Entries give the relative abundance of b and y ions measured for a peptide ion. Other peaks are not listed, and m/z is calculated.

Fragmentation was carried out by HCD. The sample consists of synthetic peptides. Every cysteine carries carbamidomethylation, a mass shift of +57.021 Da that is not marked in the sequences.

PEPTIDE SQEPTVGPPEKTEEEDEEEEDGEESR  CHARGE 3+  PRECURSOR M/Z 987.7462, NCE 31
175.119: 67 y1
216.098: 999 b2
262.151: 173 y2
345.140: 534 b3
391.194: 165 y3
520.236: 55 y4
543.241: 43 b5
577.258: 579 y5
642.309: 121 b6
692.285: 283 y6
699.331: 98 b7
821.327: 332 y7
950.370: 419 y8
970.380: 106 y16++
1079.412: 283 y9
1083.427: 59 y18++
1131.954: 692 y19++
1160.465: 795 y20++
1208.455: 208 y10
1209.999: 188 y21++
1260.523: 116 y22++
1309.049: 861 y23++
1323.482: 149 y11
1452.525: 91 y12
1581.567: 74 y13
1710.610: 49 y14
1811.657: 60 y15

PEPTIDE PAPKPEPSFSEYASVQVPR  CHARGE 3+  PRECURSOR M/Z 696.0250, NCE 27
169.097: 231 b2
175.119: 57 y1
272.172: 318 y2
299.687: 25 y5++
371.240: 190 y3
378.722: 31 y7++
394.245: 39 b4
402.716: 29 b8++
460.253: 84 y8++
476.250: 148 b9++
499.299: 419 y4
519.766: 138 b10++
584.288: 477 b11++
598.367: 257 y5
620.340: 146 b6
665.819: 318 b12++
685.399: 999 y6
701.338: 249 b13++
733.867: 49 y13++
744.854: 114 b14++
756.436: 843 y7
794.388: 55 b15++
804.425: 86 b8
846.915: 61 y15++
858.417: 88 b16++
907.952: 53 b17++
919.500: 496 y8
951.493: 213 b9
959.489: 216 y17++
995.007: 48 y18++
1038.526: 67 b10
1048.542: 139 y9
1135.574: 127 y10
1167.568: 229 b11
1330.631: 31 b12

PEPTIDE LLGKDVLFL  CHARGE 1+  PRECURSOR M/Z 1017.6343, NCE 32
227.175: 129 b2
279.170: 45 y2
284.197: 38 b3
412.292: 96 b4
527.319: 616 b5
626.387: 999 b6
734.445: 41 y6
739.471: 621 b7
791.466: 106 y7
886.540: 343 b8